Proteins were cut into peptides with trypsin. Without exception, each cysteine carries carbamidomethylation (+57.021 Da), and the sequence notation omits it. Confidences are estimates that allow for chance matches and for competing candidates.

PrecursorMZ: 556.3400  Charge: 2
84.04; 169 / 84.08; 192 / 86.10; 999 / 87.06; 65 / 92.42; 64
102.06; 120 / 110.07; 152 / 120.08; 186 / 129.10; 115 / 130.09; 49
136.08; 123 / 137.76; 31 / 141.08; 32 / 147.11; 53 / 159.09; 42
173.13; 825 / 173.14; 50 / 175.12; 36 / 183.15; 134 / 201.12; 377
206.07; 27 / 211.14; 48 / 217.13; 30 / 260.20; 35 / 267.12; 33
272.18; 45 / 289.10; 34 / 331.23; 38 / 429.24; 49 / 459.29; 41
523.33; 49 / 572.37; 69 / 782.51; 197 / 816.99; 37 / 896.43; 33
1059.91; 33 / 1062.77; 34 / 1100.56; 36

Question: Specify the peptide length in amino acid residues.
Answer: 10 residues in total.

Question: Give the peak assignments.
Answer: {"y(1)": 147.11, "y(2)": 260.20, "y(3)": 331.23, "y(4)": 459.29, "y(5)": 572.37, "y(7)": 782.51, "b(2)": 201.12, "y(1)-H2O": 129.10, "y(1)-NH3": 130.09, "a(2)": 173.13, "internal-PI-CO": 183.15, "internal-PI": 211.14, "internal-PIIQA": 523.33, "imm(E-H2O)": 84.04, "imm(K-NH3)": 84.08, "imm(L/I)": 86.10, "imm(E)": 102.06}

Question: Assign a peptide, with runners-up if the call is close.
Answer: SLEPIIQALK
Assignment confidence: very strong, 99%
Competing matches: none